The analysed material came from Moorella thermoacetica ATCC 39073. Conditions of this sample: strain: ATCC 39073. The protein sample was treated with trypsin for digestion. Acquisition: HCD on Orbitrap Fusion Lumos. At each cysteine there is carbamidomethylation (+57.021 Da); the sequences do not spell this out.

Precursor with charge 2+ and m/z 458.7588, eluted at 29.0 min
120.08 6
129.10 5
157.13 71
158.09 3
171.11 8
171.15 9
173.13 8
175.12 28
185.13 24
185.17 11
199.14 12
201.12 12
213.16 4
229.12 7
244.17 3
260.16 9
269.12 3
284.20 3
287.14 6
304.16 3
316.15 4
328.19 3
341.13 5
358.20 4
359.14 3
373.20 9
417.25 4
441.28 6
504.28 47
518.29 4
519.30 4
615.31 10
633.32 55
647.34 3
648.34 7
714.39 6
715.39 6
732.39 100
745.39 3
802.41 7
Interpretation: AIVESIER
Assignment confidence: very high, 99%
Competing matches: none
Elemental formula: C39H69N11O14; Monoisotopic mass: 915.5025 Da; Precursor mass error: +0.5 ppm; Backbone bonds with an ion: 6 of 7; Order taken from the database: A1-I2
Marked peaks: {"a2": 157.13, "y1-NH3": 158.09, "int. SI-CO": 173.13, "y1": 175.12, "b2": 185.13, "int. IV-CO": 185.17, "int. SI": 201.12, "int. IV": 213.16, "int. VE": 229.12, "b3": 284.20, "y2-NH3": 287.14, "y2": 304.16, "int. VES": 316.15, "y3": 417.25, "y4": 504.28, "y5-H2O": 615.31, "y5": 633.32, "y6": 732.39}